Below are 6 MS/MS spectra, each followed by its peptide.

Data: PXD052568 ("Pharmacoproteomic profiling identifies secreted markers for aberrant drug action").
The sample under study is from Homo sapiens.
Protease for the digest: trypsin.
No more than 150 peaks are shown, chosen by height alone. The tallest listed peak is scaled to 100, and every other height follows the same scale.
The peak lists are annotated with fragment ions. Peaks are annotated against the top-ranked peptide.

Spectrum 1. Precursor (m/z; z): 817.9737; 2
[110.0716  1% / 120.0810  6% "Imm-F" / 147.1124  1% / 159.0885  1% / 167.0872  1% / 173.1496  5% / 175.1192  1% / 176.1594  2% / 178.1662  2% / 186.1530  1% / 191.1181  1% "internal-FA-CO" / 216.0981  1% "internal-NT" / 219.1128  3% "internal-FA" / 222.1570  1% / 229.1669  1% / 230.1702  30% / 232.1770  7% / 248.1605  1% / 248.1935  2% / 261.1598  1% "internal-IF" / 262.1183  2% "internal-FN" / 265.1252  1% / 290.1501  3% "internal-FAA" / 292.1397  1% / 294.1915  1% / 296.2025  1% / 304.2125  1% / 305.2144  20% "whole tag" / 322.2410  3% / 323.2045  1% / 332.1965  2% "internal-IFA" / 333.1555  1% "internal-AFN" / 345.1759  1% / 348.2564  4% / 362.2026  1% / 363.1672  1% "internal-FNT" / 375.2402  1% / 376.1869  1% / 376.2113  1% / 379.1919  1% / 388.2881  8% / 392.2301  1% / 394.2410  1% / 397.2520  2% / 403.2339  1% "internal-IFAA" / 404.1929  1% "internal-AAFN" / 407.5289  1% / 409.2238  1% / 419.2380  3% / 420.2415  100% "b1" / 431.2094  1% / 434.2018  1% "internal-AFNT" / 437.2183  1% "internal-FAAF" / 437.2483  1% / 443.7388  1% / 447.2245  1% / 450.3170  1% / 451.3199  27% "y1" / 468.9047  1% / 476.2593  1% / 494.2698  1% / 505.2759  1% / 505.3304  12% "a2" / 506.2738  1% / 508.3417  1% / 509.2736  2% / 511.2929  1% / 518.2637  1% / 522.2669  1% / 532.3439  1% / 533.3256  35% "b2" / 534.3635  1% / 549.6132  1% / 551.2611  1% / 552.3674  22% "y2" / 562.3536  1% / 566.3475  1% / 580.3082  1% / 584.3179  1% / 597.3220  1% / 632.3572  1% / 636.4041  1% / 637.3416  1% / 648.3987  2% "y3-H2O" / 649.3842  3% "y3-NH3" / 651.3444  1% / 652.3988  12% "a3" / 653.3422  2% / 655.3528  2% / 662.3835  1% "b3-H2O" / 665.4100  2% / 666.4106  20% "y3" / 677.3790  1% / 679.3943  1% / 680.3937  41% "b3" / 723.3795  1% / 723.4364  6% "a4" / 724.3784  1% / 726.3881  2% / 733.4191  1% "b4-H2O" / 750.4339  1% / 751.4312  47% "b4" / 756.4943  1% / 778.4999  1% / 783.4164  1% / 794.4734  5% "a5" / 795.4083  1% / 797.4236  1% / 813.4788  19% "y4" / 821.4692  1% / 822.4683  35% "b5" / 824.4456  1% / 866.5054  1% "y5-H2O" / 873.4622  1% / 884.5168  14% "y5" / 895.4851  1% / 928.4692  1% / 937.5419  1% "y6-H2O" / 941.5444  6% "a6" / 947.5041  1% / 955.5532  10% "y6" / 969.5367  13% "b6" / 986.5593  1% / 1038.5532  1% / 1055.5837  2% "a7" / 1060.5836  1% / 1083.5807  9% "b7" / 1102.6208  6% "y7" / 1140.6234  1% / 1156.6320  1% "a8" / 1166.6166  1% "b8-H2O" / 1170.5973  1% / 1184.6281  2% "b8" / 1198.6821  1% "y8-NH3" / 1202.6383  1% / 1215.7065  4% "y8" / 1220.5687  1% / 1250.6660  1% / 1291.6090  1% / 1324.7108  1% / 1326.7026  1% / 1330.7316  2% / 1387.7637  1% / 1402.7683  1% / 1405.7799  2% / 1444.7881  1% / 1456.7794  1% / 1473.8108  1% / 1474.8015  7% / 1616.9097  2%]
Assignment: (tmtpro)-DIFAAFNTK(tmtpro) (near certain, 99%)

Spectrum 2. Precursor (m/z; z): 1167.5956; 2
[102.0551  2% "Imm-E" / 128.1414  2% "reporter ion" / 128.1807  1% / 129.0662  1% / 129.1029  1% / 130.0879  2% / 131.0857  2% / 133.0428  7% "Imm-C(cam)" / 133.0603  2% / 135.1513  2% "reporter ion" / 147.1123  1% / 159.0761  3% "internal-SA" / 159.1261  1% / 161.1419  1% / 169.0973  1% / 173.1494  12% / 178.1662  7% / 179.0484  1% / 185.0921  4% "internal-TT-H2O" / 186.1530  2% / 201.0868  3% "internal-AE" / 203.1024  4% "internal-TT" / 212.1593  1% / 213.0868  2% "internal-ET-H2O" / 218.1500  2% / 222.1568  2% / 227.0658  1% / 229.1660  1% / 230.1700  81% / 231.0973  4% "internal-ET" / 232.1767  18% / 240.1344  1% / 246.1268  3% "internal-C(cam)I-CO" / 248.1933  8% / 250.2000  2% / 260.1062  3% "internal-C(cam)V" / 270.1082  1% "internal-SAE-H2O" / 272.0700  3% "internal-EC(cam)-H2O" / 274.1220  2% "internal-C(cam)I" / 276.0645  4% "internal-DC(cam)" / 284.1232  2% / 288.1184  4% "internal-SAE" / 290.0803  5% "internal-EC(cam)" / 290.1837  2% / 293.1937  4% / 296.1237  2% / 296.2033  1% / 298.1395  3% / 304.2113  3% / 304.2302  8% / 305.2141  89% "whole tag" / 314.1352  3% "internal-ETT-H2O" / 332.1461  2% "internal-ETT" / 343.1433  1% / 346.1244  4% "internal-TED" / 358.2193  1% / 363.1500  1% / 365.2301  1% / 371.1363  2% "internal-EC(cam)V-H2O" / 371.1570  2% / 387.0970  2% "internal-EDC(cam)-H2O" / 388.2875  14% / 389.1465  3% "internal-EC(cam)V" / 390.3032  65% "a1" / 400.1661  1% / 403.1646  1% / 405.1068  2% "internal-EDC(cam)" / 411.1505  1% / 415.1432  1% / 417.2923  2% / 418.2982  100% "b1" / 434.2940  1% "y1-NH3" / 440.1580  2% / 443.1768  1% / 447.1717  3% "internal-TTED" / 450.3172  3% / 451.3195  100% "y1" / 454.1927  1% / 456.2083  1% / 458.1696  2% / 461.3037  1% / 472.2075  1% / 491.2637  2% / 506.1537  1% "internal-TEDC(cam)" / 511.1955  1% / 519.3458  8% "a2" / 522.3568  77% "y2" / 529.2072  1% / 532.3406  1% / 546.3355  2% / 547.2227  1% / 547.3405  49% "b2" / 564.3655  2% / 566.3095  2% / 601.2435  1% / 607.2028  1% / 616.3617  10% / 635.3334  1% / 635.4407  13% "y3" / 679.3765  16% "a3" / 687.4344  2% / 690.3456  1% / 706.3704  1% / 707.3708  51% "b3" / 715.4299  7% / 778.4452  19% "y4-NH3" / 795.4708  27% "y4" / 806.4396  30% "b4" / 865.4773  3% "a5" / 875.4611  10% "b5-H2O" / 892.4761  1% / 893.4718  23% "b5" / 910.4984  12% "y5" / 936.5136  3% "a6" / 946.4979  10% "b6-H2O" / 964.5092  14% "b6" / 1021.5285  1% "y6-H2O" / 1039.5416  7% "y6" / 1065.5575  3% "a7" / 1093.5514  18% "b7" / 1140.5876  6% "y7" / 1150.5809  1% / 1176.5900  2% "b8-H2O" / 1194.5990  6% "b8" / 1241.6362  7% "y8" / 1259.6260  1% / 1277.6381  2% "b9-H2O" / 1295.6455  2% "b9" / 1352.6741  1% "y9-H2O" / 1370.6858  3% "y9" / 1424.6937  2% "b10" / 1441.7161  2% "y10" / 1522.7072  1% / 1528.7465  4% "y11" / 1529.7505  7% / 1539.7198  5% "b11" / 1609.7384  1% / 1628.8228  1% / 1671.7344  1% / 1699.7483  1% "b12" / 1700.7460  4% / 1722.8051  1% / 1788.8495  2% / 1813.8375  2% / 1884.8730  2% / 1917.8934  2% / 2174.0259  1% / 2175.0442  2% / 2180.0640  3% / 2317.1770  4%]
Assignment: (tmtpro)-IEC(cam)VSAETTEDC(cam)IAK(tmtpro) (near certain, 99%)

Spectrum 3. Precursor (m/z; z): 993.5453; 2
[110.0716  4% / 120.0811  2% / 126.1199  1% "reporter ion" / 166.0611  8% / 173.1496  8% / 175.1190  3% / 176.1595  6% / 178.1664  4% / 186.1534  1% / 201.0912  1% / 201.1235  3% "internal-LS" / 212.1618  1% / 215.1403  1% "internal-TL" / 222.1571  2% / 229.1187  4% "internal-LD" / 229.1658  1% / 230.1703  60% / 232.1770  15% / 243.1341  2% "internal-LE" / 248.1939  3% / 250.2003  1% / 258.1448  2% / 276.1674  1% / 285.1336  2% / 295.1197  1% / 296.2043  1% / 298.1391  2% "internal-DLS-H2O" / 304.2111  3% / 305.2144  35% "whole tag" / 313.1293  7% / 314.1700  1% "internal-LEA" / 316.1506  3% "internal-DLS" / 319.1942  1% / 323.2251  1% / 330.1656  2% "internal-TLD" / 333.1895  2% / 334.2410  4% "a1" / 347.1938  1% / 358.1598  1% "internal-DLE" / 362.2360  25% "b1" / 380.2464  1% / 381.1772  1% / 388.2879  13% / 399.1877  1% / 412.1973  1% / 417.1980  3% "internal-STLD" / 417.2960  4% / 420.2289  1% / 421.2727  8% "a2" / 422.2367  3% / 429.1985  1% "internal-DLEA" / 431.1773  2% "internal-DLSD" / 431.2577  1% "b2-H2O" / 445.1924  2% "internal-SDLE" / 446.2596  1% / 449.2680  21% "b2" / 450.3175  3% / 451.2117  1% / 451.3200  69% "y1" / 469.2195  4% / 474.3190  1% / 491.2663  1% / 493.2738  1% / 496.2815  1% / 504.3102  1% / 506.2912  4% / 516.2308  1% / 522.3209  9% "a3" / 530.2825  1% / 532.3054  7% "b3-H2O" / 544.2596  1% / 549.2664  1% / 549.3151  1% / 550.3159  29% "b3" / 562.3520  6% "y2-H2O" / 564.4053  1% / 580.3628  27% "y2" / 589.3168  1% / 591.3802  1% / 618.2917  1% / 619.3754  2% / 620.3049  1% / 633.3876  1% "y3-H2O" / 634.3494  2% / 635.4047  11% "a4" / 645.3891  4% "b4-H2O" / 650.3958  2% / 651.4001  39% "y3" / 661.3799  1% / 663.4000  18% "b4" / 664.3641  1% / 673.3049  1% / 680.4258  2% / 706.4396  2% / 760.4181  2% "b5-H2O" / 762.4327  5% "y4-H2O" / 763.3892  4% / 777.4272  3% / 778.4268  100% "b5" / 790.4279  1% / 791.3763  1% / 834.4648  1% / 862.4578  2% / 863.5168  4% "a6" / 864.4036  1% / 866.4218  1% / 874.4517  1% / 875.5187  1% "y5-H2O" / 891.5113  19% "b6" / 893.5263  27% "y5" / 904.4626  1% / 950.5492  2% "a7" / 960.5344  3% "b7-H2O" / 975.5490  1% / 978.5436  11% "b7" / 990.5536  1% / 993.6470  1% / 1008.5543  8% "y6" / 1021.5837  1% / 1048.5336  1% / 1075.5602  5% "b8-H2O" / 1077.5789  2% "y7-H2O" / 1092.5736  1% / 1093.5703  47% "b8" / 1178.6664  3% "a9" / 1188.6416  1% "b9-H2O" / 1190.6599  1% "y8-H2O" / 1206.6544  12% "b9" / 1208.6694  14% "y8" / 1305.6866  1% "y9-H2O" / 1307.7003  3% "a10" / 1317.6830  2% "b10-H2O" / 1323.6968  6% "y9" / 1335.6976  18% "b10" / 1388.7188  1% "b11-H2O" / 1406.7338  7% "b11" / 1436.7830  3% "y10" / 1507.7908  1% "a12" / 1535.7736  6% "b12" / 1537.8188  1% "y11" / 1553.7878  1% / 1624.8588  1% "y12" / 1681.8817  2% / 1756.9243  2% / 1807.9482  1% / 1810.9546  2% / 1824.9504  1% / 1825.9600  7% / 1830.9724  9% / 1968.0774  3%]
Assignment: (tmtpro)-GSTLDLSDLEAEK(tmtpro) (near certain, 99%)

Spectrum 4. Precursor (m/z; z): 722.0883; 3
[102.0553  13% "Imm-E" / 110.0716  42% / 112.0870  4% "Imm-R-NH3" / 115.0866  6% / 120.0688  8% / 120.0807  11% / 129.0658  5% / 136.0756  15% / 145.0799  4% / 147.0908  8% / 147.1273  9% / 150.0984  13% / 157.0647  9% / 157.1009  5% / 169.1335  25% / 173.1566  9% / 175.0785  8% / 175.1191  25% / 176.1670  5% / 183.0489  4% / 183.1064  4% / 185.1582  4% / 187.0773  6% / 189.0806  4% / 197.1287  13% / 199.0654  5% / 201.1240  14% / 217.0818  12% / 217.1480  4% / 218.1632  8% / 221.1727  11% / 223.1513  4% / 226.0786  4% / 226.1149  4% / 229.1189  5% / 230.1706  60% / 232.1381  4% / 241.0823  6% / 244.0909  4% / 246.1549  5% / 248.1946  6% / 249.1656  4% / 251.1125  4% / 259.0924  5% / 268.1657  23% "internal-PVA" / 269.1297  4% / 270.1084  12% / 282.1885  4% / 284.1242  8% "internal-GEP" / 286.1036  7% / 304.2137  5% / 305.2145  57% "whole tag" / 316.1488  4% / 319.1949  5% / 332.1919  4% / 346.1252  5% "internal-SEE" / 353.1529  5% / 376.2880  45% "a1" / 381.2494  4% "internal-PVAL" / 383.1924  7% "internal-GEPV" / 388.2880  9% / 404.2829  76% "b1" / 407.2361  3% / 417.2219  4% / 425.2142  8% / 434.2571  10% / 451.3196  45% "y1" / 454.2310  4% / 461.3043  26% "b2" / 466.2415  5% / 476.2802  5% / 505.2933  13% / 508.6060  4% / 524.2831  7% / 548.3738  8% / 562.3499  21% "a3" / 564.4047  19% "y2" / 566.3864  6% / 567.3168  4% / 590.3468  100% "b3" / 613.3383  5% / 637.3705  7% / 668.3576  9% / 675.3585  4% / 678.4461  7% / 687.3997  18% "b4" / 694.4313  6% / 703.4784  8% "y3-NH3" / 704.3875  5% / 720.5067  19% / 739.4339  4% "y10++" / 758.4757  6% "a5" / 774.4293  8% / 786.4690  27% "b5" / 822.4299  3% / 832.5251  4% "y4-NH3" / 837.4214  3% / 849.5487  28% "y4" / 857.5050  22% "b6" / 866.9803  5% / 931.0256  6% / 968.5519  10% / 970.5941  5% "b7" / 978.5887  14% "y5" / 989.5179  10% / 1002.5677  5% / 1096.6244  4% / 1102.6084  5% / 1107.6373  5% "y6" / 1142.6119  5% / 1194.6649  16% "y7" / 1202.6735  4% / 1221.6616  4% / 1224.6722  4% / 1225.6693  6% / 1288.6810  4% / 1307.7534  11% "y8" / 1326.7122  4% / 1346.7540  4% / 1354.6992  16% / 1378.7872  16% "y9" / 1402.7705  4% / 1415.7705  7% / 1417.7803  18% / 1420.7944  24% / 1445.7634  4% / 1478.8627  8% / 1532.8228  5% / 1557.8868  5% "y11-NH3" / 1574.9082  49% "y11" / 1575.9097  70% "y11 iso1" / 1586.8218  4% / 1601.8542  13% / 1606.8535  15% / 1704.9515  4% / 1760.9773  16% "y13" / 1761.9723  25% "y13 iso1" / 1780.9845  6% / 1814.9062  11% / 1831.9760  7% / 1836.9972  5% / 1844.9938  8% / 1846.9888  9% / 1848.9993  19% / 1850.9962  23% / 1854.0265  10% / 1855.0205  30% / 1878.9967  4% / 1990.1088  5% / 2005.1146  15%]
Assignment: (tmtpro)-VGEPVALSEEERLK(tmtpro) (near certain, 99%)

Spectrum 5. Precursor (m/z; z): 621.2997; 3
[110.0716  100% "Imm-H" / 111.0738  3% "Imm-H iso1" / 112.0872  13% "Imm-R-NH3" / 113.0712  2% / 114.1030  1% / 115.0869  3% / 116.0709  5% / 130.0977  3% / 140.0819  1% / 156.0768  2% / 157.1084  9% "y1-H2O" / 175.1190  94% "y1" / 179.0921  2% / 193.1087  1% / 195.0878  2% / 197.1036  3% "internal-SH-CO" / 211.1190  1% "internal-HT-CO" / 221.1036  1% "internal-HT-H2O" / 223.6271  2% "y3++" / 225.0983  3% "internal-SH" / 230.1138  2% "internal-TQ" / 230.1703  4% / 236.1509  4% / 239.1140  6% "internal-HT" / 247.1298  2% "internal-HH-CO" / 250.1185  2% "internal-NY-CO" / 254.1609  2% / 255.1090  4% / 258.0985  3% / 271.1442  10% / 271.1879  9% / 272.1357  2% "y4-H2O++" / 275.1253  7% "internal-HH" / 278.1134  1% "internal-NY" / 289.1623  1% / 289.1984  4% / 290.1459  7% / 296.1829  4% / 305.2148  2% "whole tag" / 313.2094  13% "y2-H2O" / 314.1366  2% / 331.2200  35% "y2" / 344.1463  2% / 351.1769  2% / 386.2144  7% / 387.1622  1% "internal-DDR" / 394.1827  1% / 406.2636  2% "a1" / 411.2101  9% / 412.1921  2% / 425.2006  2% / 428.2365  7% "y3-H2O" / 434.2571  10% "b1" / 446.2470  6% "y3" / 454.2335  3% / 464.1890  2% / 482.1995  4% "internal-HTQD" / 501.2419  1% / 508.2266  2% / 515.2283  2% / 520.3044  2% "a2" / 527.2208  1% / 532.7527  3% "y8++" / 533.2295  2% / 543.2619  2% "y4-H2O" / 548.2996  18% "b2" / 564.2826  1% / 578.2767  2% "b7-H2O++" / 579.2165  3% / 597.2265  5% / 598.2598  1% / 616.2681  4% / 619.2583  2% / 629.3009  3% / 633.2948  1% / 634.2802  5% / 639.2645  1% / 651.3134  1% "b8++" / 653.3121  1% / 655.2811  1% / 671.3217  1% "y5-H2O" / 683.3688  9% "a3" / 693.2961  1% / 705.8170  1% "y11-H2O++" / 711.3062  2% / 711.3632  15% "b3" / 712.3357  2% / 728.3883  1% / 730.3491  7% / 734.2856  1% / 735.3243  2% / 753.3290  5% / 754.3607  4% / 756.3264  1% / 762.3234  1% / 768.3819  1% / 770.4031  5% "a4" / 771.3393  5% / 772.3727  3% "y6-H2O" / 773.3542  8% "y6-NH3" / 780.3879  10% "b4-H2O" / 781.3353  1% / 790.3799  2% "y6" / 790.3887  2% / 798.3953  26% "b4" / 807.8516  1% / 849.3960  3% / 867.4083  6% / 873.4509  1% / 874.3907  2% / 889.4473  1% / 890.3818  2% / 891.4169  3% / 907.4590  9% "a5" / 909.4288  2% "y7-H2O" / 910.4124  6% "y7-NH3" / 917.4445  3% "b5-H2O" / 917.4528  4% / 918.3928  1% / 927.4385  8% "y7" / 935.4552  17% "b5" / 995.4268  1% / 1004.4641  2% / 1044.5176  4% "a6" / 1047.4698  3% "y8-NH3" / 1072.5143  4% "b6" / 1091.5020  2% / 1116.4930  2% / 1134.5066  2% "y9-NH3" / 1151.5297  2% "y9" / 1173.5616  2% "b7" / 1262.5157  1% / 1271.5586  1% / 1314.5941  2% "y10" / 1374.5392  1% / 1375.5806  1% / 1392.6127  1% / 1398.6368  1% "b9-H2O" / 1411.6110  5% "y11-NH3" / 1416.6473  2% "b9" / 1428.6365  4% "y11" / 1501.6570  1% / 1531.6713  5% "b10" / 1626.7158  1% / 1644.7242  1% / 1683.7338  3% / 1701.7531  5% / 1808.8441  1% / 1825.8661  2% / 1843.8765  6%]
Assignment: (tmtpro)-ENYSHHTQDDRR (near certain, 99%)

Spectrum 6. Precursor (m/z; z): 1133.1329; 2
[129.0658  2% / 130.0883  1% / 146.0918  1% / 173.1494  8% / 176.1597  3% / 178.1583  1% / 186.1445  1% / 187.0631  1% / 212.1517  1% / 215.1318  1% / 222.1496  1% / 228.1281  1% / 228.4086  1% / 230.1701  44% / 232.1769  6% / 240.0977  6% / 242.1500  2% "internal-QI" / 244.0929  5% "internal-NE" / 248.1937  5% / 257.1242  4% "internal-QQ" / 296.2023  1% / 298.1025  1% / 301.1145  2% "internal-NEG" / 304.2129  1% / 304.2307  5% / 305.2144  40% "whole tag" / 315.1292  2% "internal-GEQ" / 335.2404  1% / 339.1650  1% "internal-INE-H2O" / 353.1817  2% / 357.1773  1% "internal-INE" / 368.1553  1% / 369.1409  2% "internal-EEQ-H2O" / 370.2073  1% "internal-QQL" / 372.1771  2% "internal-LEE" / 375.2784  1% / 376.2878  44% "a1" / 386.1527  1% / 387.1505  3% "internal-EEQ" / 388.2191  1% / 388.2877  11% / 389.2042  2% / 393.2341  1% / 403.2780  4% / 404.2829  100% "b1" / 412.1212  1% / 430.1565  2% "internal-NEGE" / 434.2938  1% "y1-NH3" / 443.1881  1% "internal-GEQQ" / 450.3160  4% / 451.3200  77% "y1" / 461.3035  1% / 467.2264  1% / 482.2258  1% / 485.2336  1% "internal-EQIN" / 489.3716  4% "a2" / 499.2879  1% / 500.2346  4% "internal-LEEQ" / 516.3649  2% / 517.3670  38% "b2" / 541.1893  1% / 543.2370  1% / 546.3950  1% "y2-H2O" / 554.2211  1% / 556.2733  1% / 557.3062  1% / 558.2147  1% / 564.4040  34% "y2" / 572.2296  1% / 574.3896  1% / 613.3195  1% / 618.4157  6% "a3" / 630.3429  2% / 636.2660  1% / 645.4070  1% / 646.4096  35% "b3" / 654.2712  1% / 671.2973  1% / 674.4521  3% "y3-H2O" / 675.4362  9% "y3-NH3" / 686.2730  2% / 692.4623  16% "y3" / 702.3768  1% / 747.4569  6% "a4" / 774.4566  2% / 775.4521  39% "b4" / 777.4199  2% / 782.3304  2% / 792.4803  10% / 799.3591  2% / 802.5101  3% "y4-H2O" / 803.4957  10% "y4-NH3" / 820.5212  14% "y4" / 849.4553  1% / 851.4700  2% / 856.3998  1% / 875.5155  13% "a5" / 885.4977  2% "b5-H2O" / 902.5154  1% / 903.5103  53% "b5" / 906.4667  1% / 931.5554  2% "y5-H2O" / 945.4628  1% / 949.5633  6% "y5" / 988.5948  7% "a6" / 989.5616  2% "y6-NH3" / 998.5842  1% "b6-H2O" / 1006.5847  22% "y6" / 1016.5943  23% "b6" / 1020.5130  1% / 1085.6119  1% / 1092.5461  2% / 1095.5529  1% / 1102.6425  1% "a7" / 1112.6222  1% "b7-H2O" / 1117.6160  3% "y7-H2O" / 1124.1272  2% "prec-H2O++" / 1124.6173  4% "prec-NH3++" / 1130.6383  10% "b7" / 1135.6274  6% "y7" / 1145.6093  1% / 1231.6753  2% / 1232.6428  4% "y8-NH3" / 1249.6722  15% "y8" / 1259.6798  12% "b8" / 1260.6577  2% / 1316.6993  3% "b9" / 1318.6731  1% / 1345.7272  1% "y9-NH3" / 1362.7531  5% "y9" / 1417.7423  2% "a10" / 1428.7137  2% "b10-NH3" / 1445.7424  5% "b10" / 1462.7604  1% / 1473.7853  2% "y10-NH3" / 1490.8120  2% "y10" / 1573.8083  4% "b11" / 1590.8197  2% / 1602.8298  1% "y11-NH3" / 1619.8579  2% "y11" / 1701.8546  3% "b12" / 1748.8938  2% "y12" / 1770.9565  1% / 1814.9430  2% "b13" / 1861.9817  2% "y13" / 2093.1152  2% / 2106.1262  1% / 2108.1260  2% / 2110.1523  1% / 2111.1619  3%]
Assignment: (tmtpro)-VLEEQINEGEQQLK(tmtpro) (near certain, 99%)